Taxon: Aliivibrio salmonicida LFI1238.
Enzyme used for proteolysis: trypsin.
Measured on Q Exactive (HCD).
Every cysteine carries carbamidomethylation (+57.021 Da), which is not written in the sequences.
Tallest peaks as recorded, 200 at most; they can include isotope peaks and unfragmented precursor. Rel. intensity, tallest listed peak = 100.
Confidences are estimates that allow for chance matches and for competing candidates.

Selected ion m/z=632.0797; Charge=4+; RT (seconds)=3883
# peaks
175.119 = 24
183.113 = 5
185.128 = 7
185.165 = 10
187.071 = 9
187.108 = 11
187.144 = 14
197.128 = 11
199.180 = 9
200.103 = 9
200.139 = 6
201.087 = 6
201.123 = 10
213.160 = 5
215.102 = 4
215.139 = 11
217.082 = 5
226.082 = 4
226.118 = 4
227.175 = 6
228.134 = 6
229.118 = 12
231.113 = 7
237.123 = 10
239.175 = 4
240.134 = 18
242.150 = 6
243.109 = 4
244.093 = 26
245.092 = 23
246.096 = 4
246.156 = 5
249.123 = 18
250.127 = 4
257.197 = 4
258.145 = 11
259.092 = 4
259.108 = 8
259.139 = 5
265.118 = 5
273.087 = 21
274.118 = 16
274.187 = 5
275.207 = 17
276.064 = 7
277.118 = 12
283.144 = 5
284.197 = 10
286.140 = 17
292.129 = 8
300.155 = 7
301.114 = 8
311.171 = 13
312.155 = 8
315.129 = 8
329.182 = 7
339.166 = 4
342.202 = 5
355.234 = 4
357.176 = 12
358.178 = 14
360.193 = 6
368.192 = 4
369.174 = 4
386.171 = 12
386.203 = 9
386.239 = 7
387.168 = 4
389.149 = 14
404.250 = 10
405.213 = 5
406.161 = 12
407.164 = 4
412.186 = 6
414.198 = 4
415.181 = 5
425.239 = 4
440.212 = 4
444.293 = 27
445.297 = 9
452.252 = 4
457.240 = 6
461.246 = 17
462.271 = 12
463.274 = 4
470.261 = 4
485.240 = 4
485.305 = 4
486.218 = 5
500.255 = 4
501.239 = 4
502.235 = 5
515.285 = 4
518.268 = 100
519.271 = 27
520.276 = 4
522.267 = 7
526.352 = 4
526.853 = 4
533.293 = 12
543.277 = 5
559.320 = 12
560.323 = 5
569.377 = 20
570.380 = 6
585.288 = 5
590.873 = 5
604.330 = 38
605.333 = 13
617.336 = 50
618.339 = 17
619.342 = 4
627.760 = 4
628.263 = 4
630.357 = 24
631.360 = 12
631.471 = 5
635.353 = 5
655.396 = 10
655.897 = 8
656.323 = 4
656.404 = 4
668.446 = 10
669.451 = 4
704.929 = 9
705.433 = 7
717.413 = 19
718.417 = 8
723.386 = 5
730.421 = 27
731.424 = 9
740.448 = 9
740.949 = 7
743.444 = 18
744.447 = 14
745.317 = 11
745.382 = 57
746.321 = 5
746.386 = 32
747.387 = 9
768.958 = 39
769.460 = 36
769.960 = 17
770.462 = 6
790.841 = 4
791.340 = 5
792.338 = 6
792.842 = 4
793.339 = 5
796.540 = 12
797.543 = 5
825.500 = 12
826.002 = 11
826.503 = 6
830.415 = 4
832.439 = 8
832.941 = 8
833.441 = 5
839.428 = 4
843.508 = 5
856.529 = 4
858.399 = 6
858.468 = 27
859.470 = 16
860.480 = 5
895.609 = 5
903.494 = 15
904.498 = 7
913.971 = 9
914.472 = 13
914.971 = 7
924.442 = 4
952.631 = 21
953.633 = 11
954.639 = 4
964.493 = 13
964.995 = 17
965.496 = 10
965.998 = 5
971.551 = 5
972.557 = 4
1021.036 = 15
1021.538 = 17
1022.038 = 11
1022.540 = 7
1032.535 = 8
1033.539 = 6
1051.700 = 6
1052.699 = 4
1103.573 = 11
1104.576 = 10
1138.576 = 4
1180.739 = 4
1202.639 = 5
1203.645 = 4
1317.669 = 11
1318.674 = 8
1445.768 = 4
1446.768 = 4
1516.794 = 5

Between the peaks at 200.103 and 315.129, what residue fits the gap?
The step is 115.026; aspartate (D) has residue mass 115.027 and matches it.

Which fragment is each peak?
- 275.207: y2
- 404.250: y3
- 533.293: y4
- 604.330: y5
- 717.413: y6
- 903.494: y7
- 452.252: y7++
- 1032.535: y8
- 1103.573: y9
- 1202.639: y10
- 1317.669: y11
- 1445.768: y12
- 723.386: y12++
- 1516.794: y13
- 832.439: y14++
- 913.971: y15++
- 964.493: y16++
- 1021.036: y17++
- 200.103: b3
- 315.129: b4
- 485.240: b6
- 257.197: y2-H2O
- 386.239: y3-H2O
- 515.285: y4-H2O
- 258.145: y4-H2O++
- 457.240: a6
- 605.333: y5 isotope
- 718.417: y6 isotope
- 832.941: y14++ isotope
- 833.441: y14++ 2nd isotope
- 904.498: y7 isotope
- 914.472: y15++ isotope
- 914.971: y15++ 2nd isotope
- 964.995: y16++ isotope
- 965.496: y16++ 2nd isotope
- 965.998: y16++ 3rd isotope
- 1021.538: y17++ isotope
- 1022.038: y17++ 2nd isotope
- 1022.540: y17++ 3rd isotope
- 1033.539: y8 isotope
- 1104.576: y9 isotope
- 1203.645: y10 isotope
- 1318.674: y11 isotope
- 1446.768: y12 isotope

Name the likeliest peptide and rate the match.
AGADGILTYFAKDVAEWLAEEKK 99%

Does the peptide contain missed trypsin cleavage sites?
Yes, 2: after K12 and K22.